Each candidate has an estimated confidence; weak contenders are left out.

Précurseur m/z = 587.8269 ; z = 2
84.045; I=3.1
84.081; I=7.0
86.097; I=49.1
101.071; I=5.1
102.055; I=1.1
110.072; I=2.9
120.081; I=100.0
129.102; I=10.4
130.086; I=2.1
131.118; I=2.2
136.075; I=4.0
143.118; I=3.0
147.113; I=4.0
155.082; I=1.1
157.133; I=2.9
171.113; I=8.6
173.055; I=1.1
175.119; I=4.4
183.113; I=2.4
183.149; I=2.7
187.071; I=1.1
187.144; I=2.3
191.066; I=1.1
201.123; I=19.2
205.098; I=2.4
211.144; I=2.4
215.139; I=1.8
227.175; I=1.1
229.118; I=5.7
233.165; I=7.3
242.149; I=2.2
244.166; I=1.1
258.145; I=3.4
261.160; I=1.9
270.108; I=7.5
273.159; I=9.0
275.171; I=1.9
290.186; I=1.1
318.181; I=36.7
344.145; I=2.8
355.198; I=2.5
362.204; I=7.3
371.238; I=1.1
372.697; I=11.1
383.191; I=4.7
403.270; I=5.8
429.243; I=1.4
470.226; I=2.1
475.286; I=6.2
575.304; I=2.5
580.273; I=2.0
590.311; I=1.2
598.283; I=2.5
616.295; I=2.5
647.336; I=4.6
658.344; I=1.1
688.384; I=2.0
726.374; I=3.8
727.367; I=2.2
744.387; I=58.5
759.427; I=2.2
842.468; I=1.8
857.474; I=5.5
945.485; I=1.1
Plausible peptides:
* LGFLPGDLSQK - 99%
Modified residues: none
Molecular formula: C54H87N13O16
Mass error: -0.1 ppm
Observed mass: 1173.639 Da
Peak annotations: 147.113 -> y1 | 275.171 -> y2 | 362.204 -> y3 | 475.286 -> y4 | 590.311 -> y5 | 647.336 -> y6 | 744.387 -> y7 | 372.697 -> y7++ | 857.474 -> y8 | 429.243 -> y8++ | 171.113 -> b2 | 318.181 -> b3 | 129.102 -> y1-H2O | 130.086 -> y1-NH3 | 258.145 -> y2-NH3 | 726.374 -> y7-H2O | 727.367 -> y7-NH3 | 143.118 -> a2 | 290.186 -> a3 | 155.082 -> int. PG | 173.055 -> int. GD | 183.113 -> int. LS-H2O | 183.149 -> int. LP-CO | 201.123 -> int. LS | 205.098 -> int. GF | 211.144 -> int. LP | 229.118 -> int. DL | 233.165 -> int. FL-CO | 261.160 -> int. FL | 270.108 -> int. PGD | 383.191 -> int. LPGD | 470.226 -> int. PGDLS | 598.283 -> int. PGDLSQ | 84.045 -> immonium Q-NH3 | 84.081 -> immonium K-NH3 | 86.097 -> immonium L/I | 101.071 -> immonium Q | 120.081 -> immonium F

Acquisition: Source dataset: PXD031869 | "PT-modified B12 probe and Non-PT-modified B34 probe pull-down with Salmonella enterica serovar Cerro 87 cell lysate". The biological material was derived from Salmonella enterica subsp. enterica serovar Cerro. Pull-down of proteins from Salmonella enterica serovar Cerro 87 lysate using biotinylated DNA probes with or without phosphorothioate (PT) modification. The design compares proteins bound to the PT-modified probe (B12) with those bound to the non-PT probe (B34), which has the same sequence. Recorded for this sample: strain: Cerro 87; material: cell lysate pull-down; medium: LB; treatment: PT-modified DNA probe B12 pull-down. Digestion enzyme: trypsin. The peptides were measured on Q Exactive.